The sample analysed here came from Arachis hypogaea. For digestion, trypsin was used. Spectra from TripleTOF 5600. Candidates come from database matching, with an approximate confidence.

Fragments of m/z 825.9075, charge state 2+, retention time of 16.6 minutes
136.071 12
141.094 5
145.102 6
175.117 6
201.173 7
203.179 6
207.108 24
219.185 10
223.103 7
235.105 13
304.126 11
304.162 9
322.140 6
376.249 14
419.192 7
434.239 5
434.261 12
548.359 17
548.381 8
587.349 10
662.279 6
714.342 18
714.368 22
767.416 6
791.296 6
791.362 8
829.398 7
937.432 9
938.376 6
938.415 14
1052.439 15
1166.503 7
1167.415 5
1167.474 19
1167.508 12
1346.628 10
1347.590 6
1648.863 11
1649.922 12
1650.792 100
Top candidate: [iTRAQ8plex]-EASTEN[Deamidated]GFSFTR [more likely than not, 75%]
Observed mass: 1649.800 Da
Explained peaks: y1 at 175.12, b1 at 434.26, y6 at 714.37, y7 at 829.40